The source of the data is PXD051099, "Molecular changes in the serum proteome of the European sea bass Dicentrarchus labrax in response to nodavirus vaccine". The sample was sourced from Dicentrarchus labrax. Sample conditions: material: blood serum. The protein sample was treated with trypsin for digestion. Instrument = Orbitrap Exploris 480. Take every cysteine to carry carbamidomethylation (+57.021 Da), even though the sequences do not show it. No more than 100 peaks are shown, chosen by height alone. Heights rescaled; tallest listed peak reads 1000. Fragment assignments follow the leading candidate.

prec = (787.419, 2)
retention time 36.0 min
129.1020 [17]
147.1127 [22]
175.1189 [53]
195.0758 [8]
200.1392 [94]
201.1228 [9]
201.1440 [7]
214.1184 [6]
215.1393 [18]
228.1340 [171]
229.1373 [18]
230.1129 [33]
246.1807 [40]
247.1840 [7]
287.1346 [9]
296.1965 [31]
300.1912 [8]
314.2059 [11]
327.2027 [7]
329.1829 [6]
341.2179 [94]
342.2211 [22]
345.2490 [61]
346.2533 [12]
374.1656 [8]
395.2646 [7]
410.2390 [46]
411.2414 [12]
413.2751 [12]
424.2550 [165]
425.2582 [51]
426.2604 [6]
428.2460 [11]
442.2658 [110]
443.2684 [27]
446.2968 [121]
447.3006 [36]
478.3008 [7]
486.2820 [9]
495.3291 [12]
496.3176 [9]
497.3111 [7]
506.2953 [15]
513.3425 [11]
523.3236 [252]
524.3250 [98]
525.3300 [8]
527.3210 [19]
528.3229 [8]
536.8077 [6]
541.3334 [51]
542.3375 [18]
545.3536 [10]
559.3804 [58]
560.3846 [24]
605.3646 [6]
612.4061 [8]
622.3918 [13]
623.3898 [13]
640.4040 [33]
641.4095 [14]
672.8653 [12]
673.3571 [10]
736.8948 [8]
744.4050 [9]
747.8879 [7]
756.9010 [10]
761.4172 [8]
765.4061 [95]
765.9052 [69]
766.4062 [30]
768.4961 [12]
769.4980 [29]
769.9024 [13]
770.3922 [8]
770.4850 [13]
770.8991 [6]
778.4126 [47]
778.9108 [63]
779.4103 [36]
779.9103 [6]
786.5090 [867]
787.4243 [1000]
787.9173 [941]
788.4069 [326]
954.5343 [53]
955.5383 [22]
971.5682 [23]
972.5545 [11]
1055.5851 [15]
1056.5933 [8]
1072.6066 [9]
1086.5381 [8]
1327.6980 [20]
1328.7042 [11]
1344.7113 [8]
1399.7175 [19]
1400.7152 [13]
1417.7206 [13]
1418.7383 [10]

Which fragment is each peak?
778.9108 precursor-NH3++, 175.1189 y1, 954.5343 y8-NH3, 778.4126 precursor-H2O++, 779.4103 precursor-NH3++ iso1, 230.1129 b2, 971.5682 y8, 955.5383 y8-NH3 iso1, 1327.6980 y12-NH3, 1399.7175 b13, 1055.5851 y9-NH3, 1400.7152 b13 iso1, 672.8653 y12++, 1328.7042 y12-NH3 iso1, 545.3536 y4, 486.2820 y8++, 1072.6066 y9, 744.4050 y6-NH3, 287.1346 b3, 374.1656 b4, 1344.7113 y12, 1056.5933 y9-NH3 iso1, 761.4172 y6, 736.8948 y13++, 779.9103 precursor-NH3++ iso2, 536.8077 y9++

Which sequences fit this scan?
TQGSQTPLSETLRR
P(correct): 99%
Runners-up: none